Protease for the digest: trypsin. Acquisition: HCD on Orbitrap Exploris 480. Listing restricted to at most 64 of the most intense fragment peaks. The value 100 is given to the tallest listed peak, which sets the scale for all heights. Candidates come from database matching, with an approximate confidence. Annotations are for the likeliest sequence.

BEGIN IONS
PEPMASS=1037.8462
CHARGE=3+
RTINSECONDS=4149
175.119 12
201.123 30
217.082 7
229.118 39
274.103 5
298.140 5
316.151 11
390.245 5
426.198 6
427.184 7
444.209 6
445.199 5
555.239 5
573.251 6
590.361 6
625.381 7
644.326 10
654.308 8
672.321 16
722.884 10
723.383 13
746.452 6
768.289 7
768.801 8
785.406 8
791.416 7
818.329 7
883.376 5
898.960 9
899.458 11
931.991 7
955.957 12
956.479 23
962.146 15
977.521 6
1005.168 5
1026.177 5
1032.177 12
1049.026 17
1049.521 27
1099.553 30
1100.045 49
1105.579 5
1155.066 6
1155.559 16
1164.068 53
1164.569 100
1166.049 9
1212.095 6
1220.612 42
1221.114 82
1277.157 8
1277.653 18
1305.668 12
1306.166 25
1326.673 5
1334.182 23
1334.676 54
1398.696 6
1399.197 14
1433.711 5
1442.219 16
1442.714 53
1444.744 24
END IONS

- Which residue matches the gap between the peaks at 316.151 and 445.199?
  The gap equals 129.048 and corresponds to glutamate (E), which has a residue mass of 129.043.

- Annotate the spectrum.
  175.119 = y1, 201.123 = a2, 217.082 = internal ES, 229.118 = b2, 274.103 = internal SEG, 298.140 = b3-H2O, 316.151 = b3, 390.245 = y3, 427.184 = b4-H2O, 445.199 = b4, 590.361 = y5, 644.326 = a7, 654.308 = b7-H2O, 672.321 = b7, 722.884 = y13²⁺, 723.383 = y13²⁺ iso1, 746.452 = y7, 785.406 = b8, 791.416 = y14²⁺, 898.960 = y16²⁺, 899.458 = y16²⁺ iso1, 977.521 = y9, 1032.177 = prec-NH3³⁺, 1049.026 = y18²⁺, 1049.521 = y18²⁺ iso1, 1099.553 = y19²⁺, 1100.045 = y19²⁺ iso1, 1105.579 = y10, 1155.066 = y20-H2O²⁺, 1155.559 = y20-NH3²⁺, 1164.068 = y20²⁺, 1164.569 = y20²⁺ iso1, 1212.095 = y21-NH3²⁺, 1220.612 = y21²⁺, 1221.114 = y21²⁺ iso1, 1277.157 = y22²⁺, 1277.653 = y22²⁺ iso1, 1305.668 = y23²⁺, 1306.166 = y23²⁺ iso1, 1334.182 = y24²⁺, 1334.676 = y24²⁺ iso1, 1398.696 = y25²⁺, 1399.197 = y25²⁺ iso1, 1433.711 = y26-NH3²⁺, 1442.219 = y26²⁺, 1442.714 = y26²⁺ iso1, 1444.744 = y13

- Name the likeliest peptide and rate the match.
  1) VESEGGLIETWNSQHPELQC(+57.02)AGVTVSKR, 0.99

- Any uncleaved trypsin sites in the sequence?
  1 missed: after K27.